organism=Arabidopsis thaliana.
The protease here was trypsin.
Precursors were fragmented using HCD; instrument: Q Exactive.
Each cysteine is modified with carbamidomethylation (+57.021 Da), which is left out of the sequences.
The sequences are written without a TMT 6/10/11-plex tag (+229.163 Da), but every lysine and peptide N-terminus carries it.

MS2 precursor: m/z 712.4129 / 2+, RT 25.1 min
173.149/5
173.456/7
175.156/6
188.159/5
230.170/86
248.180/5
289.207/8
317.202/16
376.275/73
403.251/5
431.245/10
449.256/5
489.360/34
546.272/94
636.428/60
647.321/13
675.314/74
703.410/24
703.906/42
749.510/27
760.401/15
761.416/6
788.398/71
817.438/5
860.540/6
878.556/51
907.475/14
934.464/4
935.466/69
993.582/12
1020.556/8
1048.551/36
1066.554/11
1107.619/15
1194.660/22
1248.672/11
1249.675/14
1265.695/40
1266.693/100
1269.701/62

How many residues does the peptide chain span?
Number of residues: 8.

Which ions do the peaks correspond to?
y(1)+ +K = 376.275; y(2)+ +I = 489.360; y(3)+ +F = 636.428; y(4)+ +I = 749.510; y(5)+ +E = 878.556; y(6)+ +D = 993.582; y(7)+ +N = 1107.619; b(1)+ +S = 317.202; b(2)+ +N = 431.245; b(3)+ +D = 546.272; b(4)+ +E = 675.314; b(5)+ +I = 788.398; b(6)+ +F = 935.466; b(7)+ +I = 1048.551; y(5)-H2O+ = 860.540; a(1)+ = 289.207; a(2)+ = 403.251; a(4)+ = 647.321; a(5)+ = 760.401; a(6)+ = 907.475; a(7)+ = 1020.556; precursor-H2O++ = 703.410; precursor-NH3++ = 703.906; intact tag = 230.170

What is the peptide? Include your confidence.
SNDEIFIK
Conf.: confident
Alternatives: -